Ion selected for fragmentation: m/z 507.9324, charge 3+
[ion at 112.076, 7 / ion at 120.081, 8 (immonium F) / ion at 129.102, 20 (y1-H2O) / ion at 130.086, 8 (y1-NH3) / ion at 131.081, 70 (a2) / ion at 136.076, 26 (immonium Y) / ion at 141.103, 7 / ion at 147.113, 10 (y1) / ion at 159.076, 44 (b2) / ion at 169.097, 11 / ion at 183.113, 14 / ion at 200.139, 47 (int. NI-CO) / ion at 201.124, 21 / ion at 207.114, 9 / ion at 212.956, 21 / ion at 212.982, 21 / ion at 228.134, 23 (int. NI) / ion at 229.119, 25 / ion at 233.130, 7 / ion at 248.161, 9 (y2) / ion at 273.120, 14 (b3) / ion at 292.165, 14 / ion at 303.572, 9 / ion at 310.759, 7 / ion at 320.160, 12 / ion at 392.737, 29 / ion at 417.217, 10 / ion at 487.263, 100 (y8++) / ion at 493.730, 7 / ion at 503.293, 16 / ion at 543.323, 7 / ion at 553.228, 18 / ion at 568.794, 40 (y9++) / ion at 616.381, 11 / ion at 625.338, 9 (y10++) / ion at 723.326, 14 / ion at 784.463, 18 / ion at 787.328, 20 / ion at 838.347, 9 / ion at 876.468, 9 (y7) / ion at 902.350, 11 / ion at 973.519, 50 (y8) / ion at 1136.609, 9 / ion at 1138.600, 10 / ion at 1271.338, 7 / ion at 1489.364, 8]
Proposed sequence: SANIYPNFRPNTK
Match confidence: 0.99
Could also be: none
Elemental formula: C68H104N20O20; Theoretical neutral mass: 1520.7736 Da; Matched intensity: 55%; Bond coverage: 7 of 12; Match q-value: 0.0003

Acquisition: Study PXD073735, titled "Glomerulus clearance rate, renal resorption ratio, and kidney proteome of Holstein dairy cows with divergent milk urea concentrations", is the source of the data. Organism(s): Bos taurus. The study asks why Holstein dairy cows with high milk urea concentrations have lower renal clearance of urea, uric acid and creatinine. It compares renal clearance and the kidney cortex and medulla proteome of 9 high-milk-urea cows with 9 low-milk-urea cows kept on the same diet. Sample conditions: strain: German Holstein; material: kidney cortex and medulla; medium: total mixed ration, 15% crude protein. The protein sample was treated with trypsin for digestion. The data come from Q Exactive HF.